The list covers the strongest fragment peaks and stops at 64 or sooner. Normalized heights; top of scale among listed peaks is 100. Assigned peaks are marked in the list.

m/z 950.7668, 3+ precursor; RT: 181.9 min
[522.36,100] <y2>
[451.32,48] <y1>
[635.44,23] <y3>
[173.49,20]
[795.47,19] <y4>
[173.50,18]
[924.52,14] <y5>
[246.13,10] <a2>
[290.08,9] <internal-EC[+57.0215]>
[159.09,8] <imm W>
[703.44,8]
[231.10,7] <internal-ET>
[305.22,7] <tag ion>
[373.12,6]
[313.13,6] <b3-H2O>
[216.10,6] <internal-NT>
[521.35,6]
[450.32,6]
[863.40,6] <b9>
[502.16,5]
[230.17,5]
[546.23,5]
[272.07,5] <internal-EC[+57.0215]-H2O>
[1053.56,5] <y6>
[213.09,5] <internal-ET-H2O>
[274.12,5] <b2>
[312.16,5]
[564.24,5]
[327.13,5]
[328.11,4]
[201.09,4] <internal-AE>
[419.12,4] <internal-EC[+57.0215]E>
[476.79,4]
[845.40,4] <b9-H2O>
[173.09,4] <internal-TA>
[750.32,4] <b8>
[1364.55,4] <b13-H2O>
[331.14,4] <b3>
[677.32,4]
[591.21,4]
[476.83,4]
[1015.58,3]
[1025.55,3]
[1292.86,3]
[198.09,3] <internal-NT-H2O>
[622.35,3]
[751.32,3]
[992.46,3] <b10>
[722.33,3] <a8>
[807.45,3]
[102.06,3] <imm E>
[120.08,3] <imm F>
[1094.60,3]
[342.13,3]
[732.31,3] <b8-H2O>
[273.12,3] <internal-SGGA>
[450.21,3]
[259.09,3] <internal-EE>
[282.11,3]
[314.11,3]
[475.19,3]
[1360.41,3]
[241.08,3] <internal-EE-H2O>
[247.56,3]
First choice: WSGFSGGAIEC[+57.0215]ETAENTEEC[+57.0215]IAK[+304.2071]
Certainty: firm
Could also be: none in contention
Modified residues: carbamidomethylation on C11, carbamidomethylation on C20 and a TMTpro tag on K23; Precursor error: -0.8 ppm; Share of listed intensity explained: 68%; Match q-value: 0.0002; Taxon: Bos taurus; Measured neutral mass: 2849.279 Da

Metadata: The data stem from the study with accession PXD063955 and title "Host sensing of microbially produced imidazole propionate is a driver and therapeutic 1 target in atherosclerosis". The material is from Mus musculus. Protease used: trypsin. Tandem mass spectra were obtained on Orbitrap Fusion by means of HCD fragmentation.